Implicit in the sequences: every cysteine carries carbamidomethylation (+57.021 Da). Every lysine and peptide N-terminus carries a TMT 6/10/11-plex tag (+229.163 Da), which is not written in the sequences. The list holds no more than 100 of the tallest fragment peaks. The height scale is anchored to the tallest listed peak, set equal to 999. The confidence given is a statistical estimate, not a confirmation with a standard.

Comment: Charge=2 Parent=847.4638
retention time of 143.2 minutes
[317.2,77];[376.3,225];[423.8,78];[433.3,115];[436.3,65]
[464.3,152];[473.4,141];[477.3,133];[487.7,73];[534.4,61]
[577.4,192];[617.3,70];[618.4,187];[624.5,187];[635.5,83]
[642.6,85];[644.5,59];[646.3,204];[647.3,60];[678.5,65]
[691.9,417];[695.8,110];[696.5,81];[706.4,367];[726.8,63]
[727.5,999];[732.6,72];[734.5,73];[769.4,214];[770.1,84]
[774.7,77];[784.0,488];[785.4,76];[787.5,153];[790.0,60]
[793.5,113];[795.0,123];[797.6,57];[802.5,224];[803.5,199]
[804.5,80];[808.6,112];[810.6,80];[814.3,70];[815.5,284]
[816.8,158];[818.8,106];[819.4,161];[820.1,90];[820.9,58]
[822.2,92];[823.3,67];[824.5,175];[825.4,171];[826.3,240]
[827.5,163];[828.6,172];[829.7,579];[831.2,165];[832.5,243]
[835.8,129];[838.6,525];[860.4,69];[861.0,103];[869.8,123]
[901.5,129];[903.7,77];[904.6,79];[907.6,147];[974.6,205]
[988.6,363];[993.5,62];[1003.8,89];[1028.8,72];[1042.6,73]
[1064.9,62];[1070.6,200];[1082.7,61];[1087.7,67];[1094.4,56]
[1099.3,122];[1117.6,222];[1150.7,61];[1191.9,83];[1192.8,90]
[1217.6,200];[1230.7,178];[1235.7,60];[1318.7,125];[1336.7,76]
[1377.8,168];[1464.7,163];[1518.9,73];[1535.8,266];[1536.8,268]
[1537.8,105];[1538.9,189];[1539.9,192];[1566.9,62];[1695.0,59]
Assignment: SFLESNYFTK
How sure: near certain
Elemental formula: C74[13C]8H122N14[15N]2O22
Precursor error: +0.1 ppm
Explained intensity: 27%
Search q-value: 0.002
From protein: Zinc finger C3H1 domain-containing protein (ZFC3H1, O60293)
Position in protein: 1046-1055
Neutral mass: 1692.913 Da
Stretches of unproven order: none
Assignments: b1 317.2; y1 376.3; a2 436.3; b2 464.3; y2 477.3; b3 577.4; y3 624.5; a4 678.5; b4 706.4; y4 787.5; b5 793.5; prec-H2O++ 838.6; y5 901.5; b6 907.6; y6 988.6; a7 1042.6; b7 1070.6; y7 1117.6; b8 1217.6; y8 1230.7; b9 1318.7; y9 1377.8

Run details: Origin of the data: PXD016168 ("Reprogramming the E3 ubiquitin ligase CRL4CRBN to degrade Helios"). Taxon: Homo sapiens. For digestion, trypsin was used. Spectra were recorded on Orbitrap Fusion Lumos using CID fragmentation. The fragment scans are low resolution (about ±0.5 m/z).